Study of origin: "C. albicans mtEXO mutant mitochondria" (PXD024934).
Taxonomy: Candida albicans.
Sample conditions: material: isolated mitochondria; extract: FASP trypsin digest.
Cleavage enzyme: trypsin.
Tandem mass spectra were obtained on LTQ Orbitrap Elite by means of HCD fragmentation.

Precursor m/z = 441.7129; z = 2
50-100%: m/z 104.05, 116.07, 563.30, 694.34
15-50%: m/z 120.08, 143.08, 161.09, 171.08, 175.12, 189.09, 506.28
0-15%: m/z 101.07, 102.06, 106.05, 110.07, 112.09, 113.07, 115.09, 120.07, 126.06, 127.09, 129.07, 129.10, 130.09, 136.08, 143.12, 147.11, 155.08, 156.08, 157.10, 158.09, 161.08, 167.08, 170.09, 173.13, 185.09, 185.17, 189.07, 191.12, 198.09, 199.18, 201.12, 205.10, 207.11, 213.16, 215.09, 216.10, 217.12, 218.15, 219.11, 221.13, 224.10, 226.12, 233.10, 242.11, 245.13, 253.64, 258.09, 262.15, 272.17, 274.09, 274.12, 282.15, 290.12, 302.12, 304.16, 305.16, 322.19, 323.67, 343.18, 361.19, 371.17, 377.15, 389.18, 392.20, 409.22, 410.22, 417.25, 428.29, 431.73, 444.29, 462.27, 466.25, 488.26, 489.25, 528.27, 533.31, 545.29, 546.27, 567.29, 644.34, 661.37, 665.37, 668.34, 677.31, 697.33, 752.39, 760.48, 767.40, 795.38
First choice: STMGPSFR
Probability: 0.99
Modified residues: none | Formula: C37H59N11O12S | Theoretical neutral mass: 881.4065 Da | Bonds covered: 7 of 7 | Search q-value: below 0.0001 | Observed mass: 881.411 Da | Order not shown by the fragments: none
Fragment matches: 563.30: y5, 694.34: y6, 104.05: M immonium, 161.09: a2, 506.28: y4, 189.09: b2, 120.08: F immonium, 175.12: y1, 171.08: b2-H2O, 253.64: y4^2, 157.10: int PS-CO, 546.27: y5-NH3, 409.22: y3, 205.10: int TM-CO, 155.08: int GP, 322.19: y2, 305.16: y2-NH3, 302.12: b3-H2O, 489.25: y4-NH3, 158.09: y1-NH3, 215.09: int TM-H2O, 189.07: int MG, 127.09: int GP-CO, 677.31: y6-NH3, 242.11: int GPS, 185.09: int PS, 112.09: R-NH3 immonium, 167.08: int PS-H2O, 233.10: int TM, 545.29: y5-H2O, 282.15: y5^2, 161.08: int MG-CO, 224.10: int GPS-H2O, 488.26: y4-H2O, 392.20: y3-NH3, 377.15: b4, 245.13: y4-NH3^2, 795.38: y7, 290.12: int TMG, 389.18: int GPSF